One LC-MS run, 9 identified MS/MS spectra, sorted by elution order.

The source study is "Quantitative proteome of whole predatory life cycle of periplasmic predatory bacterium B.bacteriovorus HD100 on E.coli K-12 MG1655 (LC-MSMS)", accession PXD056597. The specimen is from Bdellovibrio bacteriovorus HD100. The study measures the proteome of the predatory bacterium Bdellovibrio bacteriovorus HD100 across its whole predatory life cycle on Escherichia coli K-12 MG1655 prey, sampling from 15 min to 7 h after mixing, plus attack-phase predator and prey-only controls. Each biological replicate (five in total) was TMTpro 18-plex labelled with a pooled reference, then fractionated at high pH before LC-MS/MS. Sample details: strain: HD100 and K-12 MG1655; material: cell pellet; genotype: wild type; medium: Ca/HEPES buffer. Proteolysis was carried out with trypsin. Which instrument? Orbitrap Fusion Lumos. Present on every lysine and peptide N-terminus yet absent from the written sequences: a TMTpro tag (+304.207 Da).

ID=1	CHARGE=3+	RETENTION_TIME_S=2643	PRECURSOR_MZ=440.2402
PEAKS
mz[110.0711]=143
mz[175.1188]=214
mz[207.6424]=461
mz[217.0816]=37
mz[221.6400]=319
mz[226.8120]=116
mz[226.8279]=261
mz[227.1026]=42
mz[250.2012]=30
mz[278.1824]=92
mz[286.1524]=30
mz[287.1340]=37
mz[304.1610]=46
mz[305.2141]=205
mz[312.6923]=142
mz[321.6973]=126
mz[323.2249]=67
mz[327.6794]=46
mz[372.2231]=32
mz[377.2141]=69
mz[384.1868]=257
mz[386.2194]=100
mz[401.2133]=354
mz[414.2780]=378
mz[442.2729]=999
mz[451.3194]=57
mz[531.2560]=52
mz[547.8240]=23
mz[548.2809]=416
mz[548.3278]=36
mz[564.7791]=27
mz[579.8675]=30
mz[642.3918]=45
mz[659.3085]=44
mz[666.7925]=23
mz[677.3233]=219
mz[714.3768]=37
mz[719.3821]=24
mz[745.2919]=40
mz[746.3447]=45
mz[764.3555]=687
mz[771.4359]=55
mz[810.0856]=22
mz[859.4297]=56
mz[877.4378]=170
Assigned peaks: y1 175.1188, y2 304.1610, y3 401.2133, y4 548.2809, y5 677.3233, y6 764.3555, y7 877.4378, b1 442.2729, b1(2+) 221.6400, b2(2+) 278.1824, b3 642.3918, b3(2+) 321.6973, b4 771.4359, b4(2+) 386.2194, y2-H2O 286.1524, y2-NH3 287.1340, y3-NH3 384.1868, y4-NH3 531.2560, y5-H2O 659.3085, y6-H2O 746.3447, y7-H2O 859.4297, b3-H2O(2+) 312.6923, b4-H2O(2+) 377.2141, a1 414.2780, int(SE) 217.0816, int(PE) 227.1026, imm H 110.0711, whole tag 305.2141
Suggested sequence: HLSEFPER (firm)
Monoisotopic mass: 1317.7002 Da
Protein's organism: Bdellovibrio bacteriovorus
Stretches of unproven order: none

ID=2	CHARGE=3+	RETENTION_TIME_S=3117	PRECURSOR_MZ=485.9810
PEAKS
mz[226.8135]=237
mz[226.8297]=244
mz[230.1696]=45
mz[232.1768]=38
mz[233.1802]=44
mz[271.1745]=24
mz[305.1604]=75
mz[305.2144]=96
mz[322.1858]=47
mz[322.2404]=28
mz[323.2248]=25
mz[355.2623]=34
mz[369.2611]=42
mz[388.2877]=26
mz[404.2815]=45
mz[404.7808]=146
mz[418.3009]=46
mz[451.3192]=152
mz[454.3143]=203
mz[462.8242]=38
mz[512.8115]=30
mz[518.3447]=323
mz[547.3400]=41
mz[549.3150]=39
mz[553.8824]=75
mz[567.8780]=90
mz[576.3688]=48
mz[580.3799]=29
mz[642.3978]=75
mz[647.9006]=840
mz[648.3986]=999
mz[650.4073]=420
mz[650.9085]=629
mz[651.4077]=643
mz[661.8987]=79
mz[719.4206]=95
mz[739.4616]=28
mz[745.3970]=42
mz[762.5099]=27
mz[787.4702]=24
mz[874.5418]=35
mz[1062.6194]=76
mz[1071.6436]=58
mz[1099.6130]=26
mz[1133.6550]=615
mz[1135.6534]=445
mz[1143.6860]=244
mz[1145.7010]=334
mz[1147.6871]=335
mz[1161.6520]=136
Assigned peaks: y2 322.1858, y4 549.3150, y6 719.4206, b1(2+) 369.2611, b2(2+) 404.7808, b3(2+) 454.3143, b4(2+) 518.3447, b5(2+) 567.8780, y2-NH3 305.1604, whole tag 305.2144
Suggested sequence: KAVQVFR (good)
Monoisotopic mass: 1454.9219 Da
Protein's organism: Bdellovibrio bacteriovorus
Stretches of unproven order: F6-R7

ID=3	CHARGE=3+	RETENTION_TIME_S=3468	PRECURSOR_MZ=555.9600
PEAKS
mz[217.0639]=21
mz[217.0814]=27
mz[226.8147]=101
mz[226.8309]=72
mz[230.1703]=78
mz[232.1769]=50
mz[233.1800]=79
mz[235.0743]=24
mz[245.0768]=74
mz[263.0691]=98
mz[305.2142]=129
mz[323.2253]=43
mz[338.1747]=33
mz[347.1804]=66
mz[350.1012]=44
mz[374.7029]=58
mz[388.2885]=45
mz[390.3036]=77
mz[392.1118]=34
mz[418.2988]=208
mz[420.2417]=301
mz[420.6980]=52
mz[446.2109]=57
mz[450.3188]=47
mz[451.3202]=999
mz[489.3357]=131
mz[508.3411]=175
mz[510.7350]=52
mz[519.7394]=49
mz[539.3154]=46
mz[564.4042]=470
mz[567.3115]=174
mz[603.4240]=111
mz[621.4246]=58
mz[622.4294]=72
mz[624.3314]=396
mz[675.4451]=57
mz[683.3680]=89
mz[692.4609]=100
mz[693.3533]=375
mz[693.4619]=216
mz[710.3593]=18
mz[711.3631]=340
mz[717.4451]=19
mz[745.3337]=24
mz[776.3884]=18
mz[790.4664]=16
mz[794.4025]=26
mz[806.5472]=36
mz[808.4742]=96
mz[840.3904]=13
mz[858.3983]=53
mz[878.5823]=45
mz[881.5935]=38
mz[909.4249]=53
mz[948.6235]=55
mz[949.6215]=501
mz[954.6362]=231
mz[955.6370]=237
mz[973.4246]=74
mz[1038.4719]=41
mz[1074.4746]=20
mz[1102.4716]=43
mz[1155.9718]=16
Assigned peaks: y1 451.3202, y2 564.4042, y4 808.4742, b1 420.2417, b2 567.3115, b3 624.3314, b4 711.3631, b5 858.3983, b6 973.4246, b7 1102.4716, y4-H2O 790.4664, b4-H2O 693.3533, b5-CH4SO 794.4025, b5-H2O 840.3904, b6-CH4SO 909.4249, b7-CH4SO 1038.4719, a2 539.3154, a4 683.3680, a7 1074.4746, int(SM[+15.9949]-H2O) 217.0639, int(DE-CO) 217.0814, int(SM[+15.9949]) 235.0743, int(DE) 245.0768, int(M[+15.9949]D) 263.0691, int(SM[+15.9949]D) 350.1012, int(M[+15.9949]DE) 392.1118, whole tag 305.2142
Suggested sequence: DFGSM[+15.9949]DELK (firm)
Monoisotopic mass: 1664.8577 Da
Protein's organism: Bdellovibrio bacteriovorus
Stretches of unproven order: none

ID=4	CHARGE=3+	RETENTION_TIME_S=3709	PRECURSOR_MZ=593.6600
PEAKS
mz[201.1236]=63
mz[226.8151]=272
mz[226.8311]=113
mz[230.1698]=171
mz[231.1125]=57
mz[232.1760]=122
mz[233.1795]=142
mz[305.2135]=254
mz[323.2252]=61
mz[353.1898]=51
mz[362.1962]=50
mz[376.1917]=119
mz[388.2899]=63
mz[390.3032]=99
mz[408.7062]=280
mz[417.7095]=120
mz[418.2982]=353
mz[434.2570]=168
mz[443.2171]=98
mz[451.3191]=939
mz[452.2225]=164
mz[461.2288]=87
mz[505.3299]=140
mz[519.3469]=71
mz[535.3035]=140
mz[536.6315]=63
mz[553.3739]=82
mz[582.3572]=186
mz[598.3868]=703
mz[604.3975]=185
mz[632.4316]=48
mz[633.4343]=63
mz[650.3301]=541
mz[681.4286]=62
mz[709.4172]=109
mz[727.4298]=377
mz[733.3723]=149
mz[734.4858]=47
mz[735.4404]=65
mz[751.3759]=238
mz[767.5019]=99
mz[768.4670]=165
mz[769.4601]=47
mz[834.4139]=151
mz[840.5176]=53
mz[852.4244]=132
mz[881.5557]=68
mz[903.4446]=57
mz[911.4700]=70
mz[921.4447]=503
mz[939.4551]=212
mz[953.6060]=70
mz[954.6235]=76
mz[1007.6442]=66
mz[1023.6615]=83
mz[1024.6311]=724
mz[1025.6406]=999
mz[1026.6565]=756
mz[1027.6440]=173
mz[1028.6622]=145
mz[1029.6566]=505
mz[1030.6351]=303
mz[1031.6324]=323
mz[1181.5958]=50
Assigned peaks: y1 451.3191, y2 598.3868, y3 727.4298, y4 840.5176, b1 434.2570, b2 535.3035, b3 650.3301, b4 751.3759, b5 852.4244, b6 939.4551, y3-H2O 709.4172, b4-H2O 733.3723, b5-H2O 834.4139, b6-H2O 921.4447, whole tag 305.2135
Suggested sequence: ETDTTSLEFK (firm)
Monoisotopic mass: 1777.9595 Da
Protein's organism: Bdellovibrio bacteriovorus
Stretches of unproven order: none

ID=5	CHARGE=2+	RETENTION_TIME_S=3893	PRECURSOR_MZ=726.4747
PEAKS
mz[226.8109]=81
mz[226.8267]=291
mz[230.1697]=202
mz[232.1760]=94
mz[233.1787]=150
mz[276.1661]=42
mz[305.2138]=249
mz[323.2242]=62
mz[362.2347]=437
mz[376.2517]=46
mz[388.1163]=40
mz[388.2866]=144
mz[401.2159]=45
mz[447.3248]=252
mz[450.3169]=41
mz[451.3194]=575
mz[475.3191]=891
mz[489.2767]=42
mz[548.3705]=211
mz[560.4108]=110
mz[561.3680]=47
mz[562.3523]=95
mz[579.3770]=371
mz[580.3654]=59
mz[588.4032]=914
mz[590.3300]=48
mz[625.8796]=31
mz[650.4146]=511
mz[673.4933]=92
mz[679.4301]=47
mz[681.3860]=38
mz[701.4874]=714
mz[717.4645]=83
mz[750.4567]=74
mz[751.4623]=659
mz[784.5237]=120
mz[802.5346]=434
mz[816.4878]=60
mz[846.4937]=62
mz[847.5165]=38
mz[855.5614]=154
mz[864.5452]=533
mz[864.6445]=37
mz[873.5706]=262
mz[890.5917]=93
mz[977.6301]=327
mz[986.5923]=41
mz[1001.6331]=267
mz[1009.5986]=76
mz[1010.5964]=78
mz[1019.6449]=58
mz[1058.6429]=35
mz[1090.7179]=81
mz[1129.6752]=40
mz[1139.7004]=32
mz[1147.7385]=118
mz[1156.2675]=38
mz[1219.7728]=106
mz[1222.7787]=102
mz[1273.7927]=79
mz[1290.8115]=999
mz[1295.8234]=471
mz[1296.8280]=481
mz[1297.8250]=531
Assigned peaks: y1 451.3194, y2 579.3770, y3 650.4146, y4 751.4623, y5 864.5452, y6 977.6301, y7 1090.7179, b1 362.2347, b2 475.3191, b3 588.4032, b4 701.4874, b5 802.5346, b6 873.5706, b7 1001.6331, y2-H2O 561.3680, y2-NH3 562.3523, y5-NH3 847.5165, b5-H2O 784.5237, b6-H2O 855.5614, a2 447.3248, a3 560.4108, a4 673.4933, precursor-H2O(2+) 717.4645, whole tag 305.2138
Suggested sequence: GIILTAQK (firm)
Monoisotopic mass: 1450.9368 Da
Protein's organism: Bdellovibrio bacteriovorus
Stretches of unproven order: none

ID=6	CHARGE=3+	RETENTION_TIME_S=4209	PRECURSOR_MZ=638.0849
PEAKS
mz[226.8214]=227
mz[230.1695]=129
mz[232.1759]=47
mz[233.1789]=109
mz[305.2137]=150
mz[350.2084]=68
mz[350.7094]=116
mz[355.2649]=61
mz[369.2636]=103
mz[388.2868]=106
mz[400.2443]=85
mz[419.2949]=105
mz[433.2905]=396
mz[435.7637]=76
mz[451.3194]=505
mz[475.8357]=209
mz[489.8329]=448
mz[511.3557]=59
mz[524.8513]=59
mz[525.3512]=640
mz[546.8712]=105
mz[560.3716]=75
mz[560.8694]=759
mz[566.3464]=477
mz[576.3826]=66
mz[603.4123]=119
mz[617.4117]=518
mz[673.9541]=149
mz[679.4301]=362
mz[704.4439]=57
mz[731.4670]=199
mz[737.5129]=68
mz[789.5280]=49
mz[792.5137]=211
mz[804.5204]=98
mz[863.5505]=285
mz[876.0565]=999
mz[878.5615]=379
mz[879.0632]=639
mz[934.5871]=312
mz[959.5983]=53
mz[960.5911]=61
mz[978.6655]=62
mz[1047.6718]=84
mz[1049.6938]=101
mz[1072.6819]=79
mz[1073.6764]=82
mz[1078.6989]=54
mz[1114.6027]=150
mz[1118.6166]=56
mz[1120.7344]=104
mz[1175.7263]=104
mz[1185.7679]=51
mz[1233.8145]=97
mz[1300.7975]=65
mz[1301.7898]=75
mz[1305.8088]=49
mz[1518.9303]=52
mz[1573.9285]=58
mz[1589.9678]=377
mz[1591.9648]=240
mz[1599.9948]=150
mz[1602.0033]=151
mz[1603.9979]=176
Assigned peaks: y1 451.3194, y2 566.3464, y3 679.4301, y4 792.5137, y5 863.5505, y6 934.5871, y7 1047.6718, y8 1175.7263, b1 737.5129, b1(2+) 369.2636, b2(2+) 433.2905, b3 978.6655, b3(2+) 489.8329, b4 1049.6938, b4(2+) 525.3512, b5 1120.7344, b5(2+) 560.8694, b6 1233.8145, b6(2+) 617.4117, b7(2+) 673.9541, b8(2+) 731.4670, whole tag 305.2137
Suggested sequence: KQIAALIDK (firm)
Monoisotopic mass: 1911.2339 Da
Protein's organism: Bdellovibrio bacteriovorus
Stretches of unproven order: none

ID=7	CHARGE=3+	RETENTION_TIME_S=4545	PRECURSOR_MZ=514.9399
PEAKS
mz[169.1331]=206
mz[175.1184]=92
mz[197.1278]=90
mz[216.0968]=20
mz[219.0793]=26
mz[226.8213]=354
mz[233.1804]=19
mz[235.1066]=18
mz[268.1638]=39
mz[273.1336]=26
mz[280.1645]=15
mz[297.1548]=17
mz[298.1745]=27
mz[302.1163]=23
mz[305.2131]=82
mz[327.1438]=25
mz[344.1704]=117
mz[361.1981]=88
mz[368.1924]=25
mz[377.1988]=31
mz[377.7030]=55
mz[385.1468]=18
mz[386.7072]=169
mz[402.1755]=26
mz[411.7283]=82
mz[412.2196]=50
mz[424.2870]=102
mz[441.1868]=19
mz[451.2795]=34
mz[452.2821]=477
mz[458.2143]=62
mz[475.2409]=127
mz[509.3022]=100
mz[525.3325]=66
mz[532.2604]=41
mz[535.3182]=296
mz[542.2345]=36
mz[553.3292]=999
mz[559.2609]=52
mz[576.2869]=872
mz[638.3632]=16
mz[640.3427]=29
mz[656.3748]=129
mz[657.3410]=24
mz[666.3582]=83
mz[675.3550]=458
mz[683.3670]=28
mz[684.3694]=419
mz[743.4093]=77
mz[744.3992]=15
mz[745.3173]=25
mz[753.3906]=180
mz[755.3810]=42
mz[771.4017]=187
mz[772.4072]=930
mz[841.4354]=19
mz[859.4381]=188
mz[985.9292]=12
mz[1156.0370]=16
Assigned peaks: y1 175.1184, y2 361.1981, y3 475.2409, y4 576.2869, y5 675.3550, y6 772.4072, y6(2+) 386.7072, y7 859.4381, b1 452.2821, b2 553.3292, b3 684.3694, b4 771.4017, y2-NH3 344.1704, y3-NH3 458.2143, y4-NH3 559.2609, y5-H2O 657.3410, y6-NH3 755.3810, y6-H2O(2+) 377.7030, y7-H2O 841.4354, b2-H2O 535.3182, b3-H2O 666.3582, b4-H2O 753.3906, a1 424.2870, a2 525.3325, a3 656.3748, a4 743.4093, int(PV-CO) 169.1331, int(PV) 197.1278, int(TN) 216.0968, int(MS) 219.0793, int(PVT-H2O) 280.1645, int(PVT) 298.1745, int(TNW) 402.1755, int(PVTN) 412.2196, whole tag 305.2131
Suggested sequence: FTMSPVTNWR (firm)
Monoisotopic mass: 1541.7985 Da
Protein's organism: Bdellovibrio bacteriovorus
Stretches of unproven order: none

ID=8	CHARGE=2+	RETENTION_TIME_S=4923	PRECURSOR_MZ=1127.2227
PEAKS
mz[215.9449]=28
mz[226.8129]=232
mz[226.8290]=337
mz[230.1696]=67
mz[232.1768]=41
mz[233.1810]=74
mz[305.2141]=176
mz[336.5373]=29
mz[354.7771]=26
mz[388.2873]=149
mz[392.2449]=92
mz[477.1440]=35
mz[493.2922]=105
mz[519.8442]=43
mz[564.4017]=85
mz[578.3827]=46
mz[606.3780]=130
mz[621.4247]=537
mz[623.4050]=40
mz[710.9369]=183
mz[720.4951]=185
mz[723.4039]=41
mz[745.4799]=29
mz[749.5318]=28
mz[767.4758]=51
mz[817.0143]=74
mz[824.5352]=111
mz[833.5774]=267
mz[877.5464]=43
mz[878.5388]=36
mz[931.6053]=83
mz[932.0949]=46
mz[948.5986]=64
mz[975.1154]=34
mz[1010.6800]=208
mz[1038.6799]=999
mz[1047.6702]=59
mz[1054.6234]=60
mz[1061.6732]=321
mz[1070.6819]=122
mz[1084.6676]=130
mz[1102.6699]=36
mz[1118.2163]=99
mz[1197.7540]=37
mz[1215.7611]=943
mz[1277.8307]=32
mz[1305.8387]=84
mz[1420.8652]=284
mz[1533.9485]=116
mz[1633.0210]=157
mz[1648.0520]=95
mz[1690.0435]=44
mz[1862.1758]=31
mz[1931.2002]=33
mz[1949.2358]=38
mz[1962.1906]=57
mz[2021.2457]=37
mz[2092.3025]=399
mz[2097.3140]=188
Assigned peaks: y2 564.4017, y3 621.4247, y4 720.4951, y5 833.5774, y6 948.5986, y7 1061.6732, y9 1215.7611, y10 1648.0520, y10(2+) 824.5352, y12 1862.1758, y12(2+) 931.6053, b1 392.2449, b2 493.2922, b3 606.3780, b4 1038.6799, b7 1305.8387, b8 1420.8652, b8(2+) 710.9369, b9 1533.9485, b9(2+) 767.4758, b10 1633.0210, b10(2+) 817.0143, b11 1690.0435, y9-H2O 1197.7540, a3 578.3827, a4 1010.6800, precursor-H2O(2+) 1118.2163, whole tag 305.2141
Suggested sequence: STLKPGLDLVGKI (firm)
Monoisotopic mass: 2252.4289 Da
Protein's organism: Bdellovibrio bacteriovorus
Stretches of unproven order: P5-G6, K12-I13

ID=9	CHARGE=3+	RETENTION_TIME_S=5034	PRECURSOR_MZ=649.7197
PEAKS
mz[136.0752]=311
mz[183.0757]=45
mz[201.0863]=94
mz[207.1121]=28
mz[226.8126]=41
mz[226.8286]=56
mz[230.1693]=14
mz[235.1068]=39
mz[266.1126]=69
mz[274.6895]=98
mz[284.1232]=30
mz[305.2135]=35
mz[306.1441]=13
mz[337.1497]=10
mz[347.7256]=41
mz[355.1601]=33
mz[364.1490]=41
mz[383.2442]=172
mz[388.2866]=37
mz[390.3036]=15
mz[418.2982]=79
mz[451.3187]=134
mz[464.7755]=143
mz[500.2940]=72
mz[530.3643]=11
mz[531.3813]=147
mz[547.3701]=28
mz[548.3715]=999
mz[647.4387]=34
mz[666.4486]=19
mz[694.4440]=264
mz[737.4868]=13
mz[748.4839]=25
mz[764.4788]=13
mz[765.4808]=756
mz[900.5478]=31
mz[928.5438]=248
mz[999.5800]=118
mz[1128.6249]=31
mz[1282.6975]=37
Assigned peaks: y1 451.3187, y2 548.3715, y2(2+) 274.6895, y3 647.4387, y4 748.4839, b1 418.2982, b2 531.3813, b3 694.4440, b4 765.4808, b5 928.5438, b6 999.5800, b7 1128.6249, y2-H2O 530.3643, b9-H2O 1282.6975, a1 390.3036, a3 666.4486, a4 737.4868, a5 900.5478, int(AE-H2O) 183.0757, int(AE) 201.0863, int(YA-CO) 207.1121, int(YA) 235.1068, int(AYA) 306.1441, int(YAE) 364.1490, imm Y 136.0752, whole tag 305.2135
Suggested sequence: LLYAYAEATVPK (firm)
Monoisotopic mass: 1946.1374 Da
Protein's organism: Bdellovibrio bacteriovorus
Stretches of unproven order: none